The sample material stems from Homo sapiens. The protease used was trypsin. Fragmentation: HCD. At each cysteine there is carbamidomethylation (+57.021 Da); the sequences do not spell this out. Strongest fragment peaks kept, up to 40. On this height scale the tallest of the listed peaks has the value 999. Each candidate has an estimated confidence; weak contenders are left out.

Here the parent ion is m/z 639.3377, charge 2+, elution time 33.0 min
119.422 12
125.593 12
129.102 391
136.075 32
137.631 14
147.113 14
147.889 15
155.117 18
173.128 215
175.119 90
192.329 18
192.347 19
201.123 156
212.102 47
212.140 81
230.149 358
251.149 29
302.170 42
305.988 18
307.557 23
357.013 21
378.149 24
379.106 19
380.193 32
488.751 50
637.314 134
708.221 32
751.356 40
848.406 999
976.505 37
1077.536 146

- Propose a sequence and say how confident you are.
    TVTKPNPSFMR - 99%

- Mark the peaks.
  175.119: y1
637.314: y5
751.356: y6
848.406: y7
976.505: y8
488.751: y8 2+
1077.536: y9
201.123: b2
302.170: b3
173.128: a2
212.102: PN internal
212.140: TK-H2O internal
230.149: TK internal

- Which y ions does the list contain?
  y1, y5, y6, y7, y8 and y9.

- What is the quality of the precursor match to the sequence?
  +0.8 ppm, based on a calculated m/z of 639.3372.

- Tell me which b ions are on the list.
  b2 and b3.